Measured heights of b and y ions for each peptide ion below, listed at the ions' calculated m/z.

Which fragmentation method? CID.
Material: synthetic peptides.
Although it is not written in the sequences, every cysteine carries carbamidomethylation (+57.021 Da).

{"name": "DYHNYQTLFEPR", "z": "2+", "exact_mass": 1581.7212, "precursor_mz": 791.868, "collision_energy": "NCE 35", "productMz": [272.172, 401.214, 416.156, 530.199, 548.283, 652.823, 661.367, 693.263, 734.354, 762.414, 821.321, 890.473, 922.369, 1035.453, 1053.536, 1167.579, 1182.521, 1304.638, 1311.564], "rel": [260, 120, 180, 150, 180, 1000, 140, 180, 440, 270, 130, 320, 60, 140, 450, 590, 200, 20, 380], "label": ["y2", "y3", "b3", "b4", "y4", "y10++", "y5", "b5", "y11++", "y6", "b6", "y7", "b7", "b8", "y8", "y9", "b9", "y10", "b10"]}

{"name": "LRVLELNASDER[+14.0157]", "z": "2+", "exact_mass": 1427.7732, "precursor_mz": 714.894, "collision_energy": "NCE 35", "productMz": [270.192, 318.177, 433.204, 482.345, 520.236, 591.273, 611.388, 658.352, 705.316, 724.472, 818.400, 838.515, 909.552, 947.443, 996.584, 1060.527, 1111.611, 1159.595, 1240.653], "rel": [20, 500, 10, 10, 10, 20, 80, 130, 350, 10, 90, 20, 20, 30, 10, 30, 1000, 60, 80], "label": ["b2", "y2", "y3", "b4", "y4", "y5", "b5", "y11++", "y6", "b6", "y7", "b7", "b8", "y8", "b9", "y9", "b10", "y10", "b11"]}

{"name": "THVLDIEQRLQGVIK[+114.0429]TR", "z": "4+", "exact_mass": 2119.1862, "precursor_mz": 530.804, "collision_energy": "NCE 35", "productMz": [173.440, 175.119, 239.114, 259.656, 276.167, 316.198, 338.182, 340.192, 365.732, 394.243, 395.579, 404.714, 438.265, 445.246, 451.266, 458.272, 464.253, 468.743, 481.279, 514.814, 518.305, 518.974, 546.793, 557.316, 566.293, 592.865, 595.011, 603.336, 615.683, 628.034, 631.389, 649.365, 656.894, 667.365, 673.720, 679.377, 695.875, 721.415, 730.457, 745.410, 777.957, 787.478, 801.952, 808.420, 835.471, 892.013], "rel": [10, 20, 100, 50, 210, 390, 60, 30, 10, 30, 20, 80, 70, 50, 70, 50, 400, 30, 60, 50, 610, 370, 60, 30, 230, 80, 630, 140, 60, 230, 800, 10, 310, 250, 30, 140, 950, 150, 30, 1000, 40, 100, 150, 50, 90, 10], "label": ["y3+++", "y1", "b2", "y3++", "y2", "y4++", "b3", "b6++", "y5++", "y6++", "y9+++", "b7++", "y10+++", "b11+++", "b4", "y7++", "b12+++", "b8++", "y11+++", "y8++", "y3", "y12+++", "b9++", "y13+++", "b5", "y9++", "y14+++", "b10++", "b15+++", "y15+++", "y4", "b16+++", "y10++", "b11++", "y16+++", "b6", "b12++", "y11++", "y5", "b13++", "y12++", "y6", "b14++", "b7", "y13++", "y14++"]}

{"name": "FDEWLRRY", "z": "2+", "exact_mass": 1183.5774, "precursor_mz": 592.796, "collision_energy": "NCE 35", "productMz": [182.081, 263.103, 338.182, 392.145, 397.227, 461.748, 494.283, 502.259, 519.262, 578.225, 847.410, 1003.511], "rel": [15, 30, 30, 30, 149, 1000, 30, 194, 30, 30, 15, 15], "label": ["y1", "b2", "y2", "b3", "y5++", "y6++", "y3", "b7++", "y7++", "b4", "b6", "b7"]}

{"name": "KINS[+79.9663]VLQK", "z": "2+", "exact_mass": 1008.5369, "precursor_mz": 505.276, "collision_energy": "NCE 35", "productMz": [147.113, 242.186, 244.166, 262.117, 275.171, 311.652, 327.665, 356.229, 368.194, 384.686, 388.255, 432.223, 441.228, 487.324, 523.228, 622.296, 654.322, 735.380, 768.365, 863.439, 881.449], "rel": [50, 90, 50, 40, 100, 30, 30, 80, 20, 50, 240, 60, 70, 1000, 20, 50, 110, 150, 140, 270, 170], "label": ["y1", "b2", "y4++", "b4++", "y2", "b5++", "y5++", "b3", "b6++", "y6++", "y3", "b7++", "y7++", "y4", "b4", "b5", "y5", "b6", "y6", "b7", "y7"]}

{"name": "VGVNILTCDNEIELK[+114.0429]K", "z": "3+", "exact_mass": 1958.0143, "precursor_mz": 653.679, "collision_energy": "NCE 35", "productMz": [256.166, 370.208, 372.734, 389.251, 437.256, 483.293, 494.277, 502.335, 551.791, 596.377, 631.377, 682.330, 697.424, 738.872, 744.461, 795.414, 852.435, 857.455, 873.504, 901.969, 906.962, 930.480, 972.482, 987.547, 1086.525, 1102.574, 1215.567, 1262.604, 1328.651], "rel": [40, 60, 50, 70, 20, 240, 50, 170, 80, 490, 660, 600, 50, 1000, 260, 180, 950, 30, 60, 190, 60, 600, 40, 30, 30, 30, 140, 20, 10], "label": ["b3", "b4", "y5++", "y2", "y6++", "b5", "y7++", "y3", "y8++", "b6", "y4", "y10++", "b7", "y11++", "y5", "y12++", "y13++", "b8", "y6", "y14++", "b15++", "y15++", "b9", "y7", "b10", "y8", "b11", "y9", "b12"]}

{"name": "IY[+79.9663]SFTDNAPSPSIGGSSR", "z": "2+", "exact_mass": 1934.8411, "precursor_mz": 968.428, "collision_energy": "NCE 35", "productMz": [349.183, 357.121, 406.204, 444.153, 463.226, 576.310, 591.221, 663.342, 692.269, 760.395, 790.371, 807.296, 847.427, 911.886, 921.339, 944.480, 992.376, 1015.517, 1089.429, 1129.560, 1176.461, 1244.587, 1345.634, 1360.546, 1473.630, 1492.703, 1530.651, 1579.735], "rel": [10, 50, 20, 20, 190, 60, 20, 20, 10, 370, 40, 60, 50, 20, 100, 1000, 340, 180, 20, 100, 100, 90, 90, 20, 80, 30, 20, 80], "label": ["y3", "b2", "y4", "b3", "y5", "y6", "b4", "y7", "b5", "y8", "y16++", "b6", "y9", "y17++", "b7", "y10", "b8", "y11", "b9", "y12", "b10", "y13", "y14", "b12", "b13", "y15", "b14", "y16"]}

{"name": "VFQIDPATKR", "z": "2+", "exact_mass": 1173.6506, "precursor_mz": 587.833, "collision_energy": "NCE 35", "productMz": [175.119, 247.144, 286.679, 303.214, 344.193, 375.203, 400.735, 404.262, 464.764, 475.299, 488.287, 538.298, 572.352, 603.314, 687.378, 800.462, 928.521], "rel": [20, 100, 70, 20, 20, 270, 20, 20, 250, 30, 50, 250, 1000, 130, 330, 340, 170], "label": ["y1", "b2", "y5++", "y2", "y6++", "b3", "y7++", "y3", "y8++", "y4", "b4", "y9++", "y5", "b5", "y6", "y7", "y8"]}

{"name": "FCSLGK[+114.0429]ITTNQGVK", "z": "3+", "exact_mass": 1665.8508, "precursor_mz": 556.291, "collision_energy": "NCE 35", "productMz": [246.181, 303.203, 308.106, 323.680, 374.203, 395.138, 404.195, 431.261, 460.737, 508.222, 511.260, 545.304, 565.244, 580.325, 618.806, 636.867, 646.352, 680.383, 682.835, 711.346, 747.400, 760.398, 807.382, 860.484, 920.466], "rel": [10, 50, 370, 10, 120, 100, 100, 180, 250, 110, 150, 310, 50, 270, 30, 80, 490, 1000, 40, 70, 990, 270, 340, 220, 70], "label": ["y2", "y3", "b2", "y6++", "y7++", "b3", "b6++", "y4", "b7++", "b4", "b8++", "y5", "b5", "y10++", "b10++", "y11++", "y6", "y12++", "b11++", "b12++", "y7", "y13++", "b6", "y8", "b7"]}

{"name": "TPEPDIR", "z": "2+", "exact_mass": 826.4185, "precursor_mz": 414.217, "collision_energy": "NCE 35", "productMz": [175.119, 199.108, 288.203, 315.166, 328.150, 403.230, 500.283, 540.230, 629.325, 726.378], "rel": [197, 318, 424, 30, 303, 91, 1000, 212, 439, 61], "label": ["y1", "b2", "y2", "y5++", "b3", "y3", "y4", "b5", "y5", "y6"]}